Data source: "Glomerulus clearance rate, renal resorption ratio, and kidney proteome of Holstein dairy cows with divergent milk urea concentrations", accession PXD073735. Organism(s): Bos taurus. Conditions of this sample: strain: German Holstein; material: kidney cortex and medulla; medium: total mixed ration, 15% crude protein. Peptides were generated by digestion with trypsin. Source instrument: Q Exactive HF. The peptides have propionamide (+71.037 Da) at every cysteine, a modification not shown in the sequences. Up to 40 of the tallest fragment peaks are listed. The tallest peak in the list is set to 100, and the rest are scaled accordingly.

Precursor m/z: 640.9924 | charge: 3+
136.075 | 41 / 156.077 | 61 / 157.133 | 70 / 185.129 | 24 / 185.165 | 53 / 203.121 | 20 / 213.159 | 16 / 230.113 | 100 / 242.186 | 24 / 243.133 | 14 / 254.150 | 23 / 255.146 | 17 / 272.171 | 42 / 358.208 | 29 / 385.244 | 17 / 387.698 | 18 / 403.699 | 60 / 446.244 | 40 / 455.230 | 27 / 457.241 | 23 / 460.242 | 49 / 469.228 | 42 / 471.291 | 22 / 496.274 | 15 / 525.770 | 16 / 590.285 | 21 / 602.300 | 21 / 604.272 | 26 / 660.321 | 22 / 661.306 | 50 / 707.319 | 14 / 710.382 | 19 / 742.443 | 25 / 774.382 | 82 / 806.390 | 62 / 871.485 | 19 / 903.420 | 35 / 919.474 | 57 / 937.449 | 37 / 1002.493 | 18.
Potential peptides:
* VIHDHFGIVEGLM(ox)TTVH	0.99
Molecular formula: C86H133N23O25S; Error: -0.5 ppm; Termini: one end was not made by the enzyme
Ions assigned:
156.08 → y1
185.17 → a2
213.16 → b2
255.15 → y2
387.70 → y7++
403.70 → b7++
457.24 → y4
460.24 → b8++
602.30 → b5
604.27 → y5
710.38 → y7-CH4SO
774.38 → y7
806.39 → b7
903.42 → y8
919.47 → b8
1002.49 → y9